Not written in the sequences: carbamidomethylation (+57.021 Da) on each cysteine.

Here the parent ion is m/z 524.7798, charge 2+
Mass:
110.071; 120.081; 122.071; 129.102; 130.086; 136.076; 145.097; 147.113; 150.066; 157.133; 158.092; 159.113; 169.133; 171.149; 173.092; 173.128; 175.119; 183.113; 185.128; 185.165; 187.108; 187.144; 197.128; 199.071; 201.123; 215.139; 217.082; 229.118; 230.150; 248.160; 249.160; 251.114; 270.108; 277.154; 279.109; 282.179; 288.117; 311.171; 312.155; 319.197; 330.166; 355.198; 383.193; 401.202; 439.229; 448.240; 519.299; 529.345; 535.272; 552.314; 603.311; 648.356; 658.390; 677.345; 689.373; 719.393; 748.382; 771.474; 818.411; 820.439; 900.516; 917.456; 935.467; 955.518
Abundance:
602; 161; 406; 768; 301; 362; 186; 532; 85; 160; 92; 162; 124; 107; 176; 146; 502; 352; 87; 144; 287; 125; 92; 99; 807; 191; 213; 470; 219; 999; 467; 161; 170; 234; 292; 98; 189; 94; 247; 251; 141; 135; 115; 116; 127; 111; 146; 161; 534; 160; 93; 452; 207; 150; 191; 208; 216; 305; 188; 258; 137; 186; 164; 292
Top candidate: LDTAISEATK
Assignment confidence: 99%
Lower-ranked matches: none found
PTMs: none; Error: +0.2 ppm; Matched intensity: 45%; Backbone bonds with an ion: 9 of 9; Order not shown by the fragments: none
What each peak is:
129.102: y1-H2O
130.086: y1-NH3
147.113: y1
201.123: a2
229.118: b2
230.150: y2-H2O
248.160: y2
270.108: internal DTA-H2O
288.117: internal DTA
312.155: b3-H2O
319.197: y3
330.166: b3
383.193: b4-H2O
401.202: b4
448.240: y4
535.272: y5
648.356: y6
719.393: y7
820.439: y8
917.456: y9-H2O
935.467: y9

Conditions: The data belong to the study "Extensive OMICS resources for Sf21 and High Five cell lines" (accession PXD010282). Organisms in this study: Spodoptera frugiperda and Trichoplusia ni. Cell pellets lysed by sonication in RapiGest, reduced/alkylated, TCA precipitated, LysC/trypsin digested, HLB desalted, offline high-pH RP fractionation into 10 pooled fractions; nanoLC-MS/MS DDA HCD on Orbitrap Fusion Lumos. Recorded for this sample: strain: Sf21; material: cells; extract: tryptic peptides, high pH reversed-phase prefractionated; method: MaxQuant Andromeda peak list, HCD FTMS. The proteins underwent trypsin digestion. Fragment peaks have been charge-reduced to 1+ wherever their charge could be determined.